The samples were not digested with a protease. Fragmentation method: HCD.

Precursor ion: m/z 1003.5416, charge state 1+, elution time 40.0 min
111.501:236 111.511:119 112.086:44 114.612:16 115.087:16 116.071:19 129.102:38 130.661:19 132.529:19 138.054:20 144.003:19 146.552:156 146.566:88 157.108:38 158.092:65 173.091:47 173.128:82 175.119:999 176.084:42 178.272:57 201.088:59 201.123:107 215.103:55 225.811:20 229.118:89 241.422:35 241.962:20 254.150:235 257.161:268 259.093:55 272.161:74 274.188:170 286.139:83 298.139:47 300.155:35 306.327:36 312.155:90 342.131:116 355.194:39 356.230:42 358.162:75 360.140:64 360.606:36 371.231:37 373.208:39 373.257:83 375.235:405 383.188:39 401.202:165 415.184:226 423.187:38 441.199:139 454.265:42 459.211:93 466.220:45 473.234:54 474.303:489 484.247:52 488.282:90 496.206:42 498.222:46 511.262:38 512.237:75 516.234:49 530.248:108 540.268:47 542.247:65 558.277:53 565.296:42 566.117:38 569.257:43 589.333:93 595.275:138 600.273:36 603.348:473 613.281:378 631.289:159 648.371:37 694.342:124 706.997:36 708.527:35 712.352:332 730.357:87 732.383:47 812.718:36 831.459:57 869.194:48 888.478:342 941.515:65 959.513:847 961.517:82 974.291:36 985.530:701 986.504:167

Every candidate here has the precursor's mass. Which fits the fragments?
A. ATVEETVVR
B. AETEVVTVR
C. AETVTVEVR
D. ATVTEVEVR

A, which is ATVEETVVR. Matched b and y ions per candidate: 13 for A, 7 for B, 6 for C and 8 for D.

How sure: 0.99
Annotated peaks:
ion	m/z
y1+	175.12
y2+	274.19
y3+	373.26
y4+	474.30
y5+	603.35
y6+	732.38
y7+	831.46
b2+	173.09
b3+	272.16
b4+	401.20
b5+	530.25
b6+	631.29
b7+	730.36
y1-H2O+	157.11
b4-H2O+	383.19
b5-H2O+	512.24
b6-H2O+	613.28
b7-H2O+	712.35
a4+	373.21
prec-H2O+	985.53
prec-NH3+	986.50
TV-CO internal	173.13
TV internal	201.12
VE internal	229.12
EE internal	259.09
EET-H2O internal	342.13
VEE internal	358.16
EET internal	360.14
TVEE internal	459.21
Imm-R-NH3	112.09
Likely co-fragmented peptide: DVAEVDTVR (1+, m/z 1003.51): b2+ 215.10, b3+ 286.14, y3+ 375.24, b4+ 415.18, y5+ 589.33, y8+ 888.48